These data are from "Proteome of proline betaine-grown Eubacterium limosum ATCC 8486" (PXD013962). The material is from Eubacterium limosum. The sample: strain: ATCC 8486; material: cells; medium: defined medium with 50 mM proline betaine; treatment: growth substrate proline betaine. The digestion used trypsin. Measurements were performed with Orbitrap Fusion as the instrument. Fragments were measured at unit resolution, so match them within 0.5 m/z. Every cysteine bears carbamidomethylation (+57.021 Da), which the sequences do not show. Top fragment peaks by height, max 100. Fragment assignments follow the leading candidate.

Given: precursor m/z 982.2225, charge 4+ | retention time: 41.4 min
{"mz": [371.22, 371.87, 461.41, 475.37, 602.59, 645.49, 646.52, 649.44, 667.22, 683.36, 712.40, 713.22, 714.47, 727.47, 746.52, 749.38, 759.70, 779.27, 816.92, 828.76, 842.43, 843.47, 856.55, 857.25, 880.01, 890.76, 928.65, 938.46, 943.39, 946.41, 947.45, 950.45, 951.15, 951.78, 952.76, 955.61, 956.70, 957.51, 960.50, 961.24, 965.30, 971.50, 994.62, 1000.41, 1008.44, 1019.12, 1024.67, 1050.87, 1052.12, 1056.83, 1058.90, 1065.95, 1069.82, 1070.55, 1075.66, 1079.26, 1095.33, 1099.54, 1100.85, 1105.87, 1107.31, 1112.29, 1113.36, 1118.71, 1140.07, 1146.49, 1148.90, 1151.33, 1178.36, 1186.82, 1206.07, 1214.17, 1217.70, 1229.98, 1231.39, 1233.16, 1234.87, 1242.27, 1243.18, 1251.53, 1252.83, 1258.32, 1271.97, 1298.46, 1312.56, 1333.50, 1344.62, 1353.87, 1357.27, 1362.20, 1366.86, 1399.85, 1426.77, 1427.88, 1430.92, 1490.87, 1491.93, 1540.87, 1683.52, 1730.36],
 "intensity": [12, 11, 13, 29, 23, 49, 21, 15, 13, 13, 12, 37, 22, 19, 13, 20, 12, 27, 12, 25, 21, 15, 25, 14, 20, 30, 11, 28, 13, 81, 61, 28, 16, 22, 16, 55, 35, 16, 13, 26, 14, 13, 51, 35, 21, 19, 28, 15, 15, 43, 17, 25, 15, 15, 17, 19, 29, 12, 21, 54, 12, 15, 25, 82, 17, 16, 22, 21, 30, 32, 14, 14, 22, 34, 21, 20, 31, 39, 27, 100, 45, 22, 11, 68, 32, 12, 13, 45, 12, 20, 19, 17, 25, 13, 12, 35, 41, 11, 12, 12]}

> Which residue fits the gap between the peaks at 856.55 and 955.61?
Spacing 99.06 -> valine (V), residue mass 99.07.

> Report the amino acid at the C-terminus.
It is lysine (K).

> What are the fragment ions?
b3 371.22; y5 475.37; y12^2 602.59; y7 645.49; y7 iso1 646.52; b6 727.47; b7 856.55; y10 946.41; y10 iso1 947.45; b8 955.61; b8 iso1 956.70; y20^2 1065.95; y11 1075.66; y30^3 1105.87; y22^2 1186.82; b20^2 1206.07; y23^2 1251.53; b22^2 1298.46; b11 1312.56; b23^2 1362.20; b25^2 1490.87

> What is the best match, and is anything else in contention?
IQEIQDEVNQDIEELNEELEALQKEDGEAVADAAK
Est. probability: 99%
Other possibilities: nothing close

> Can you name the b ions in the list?
b3, b6, b7, b8, b11, b20, b22, b23 and b25.

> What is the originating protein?
YtxH domain-containing protein (B2M23_11735, A0AAC9W2Y6), residues 86 to 120; number of other genes with the same peptide: 1.

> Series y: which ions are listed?
y5, y7, y10, y11, y12, y20, y22, y23 and y30.

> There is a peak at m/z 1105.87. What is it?
Peak m/z 1105.87 -> y30^3: the last 30 residues (DEVNQDIEELNEELEALQKEDGEAVADAAK), charge 3+.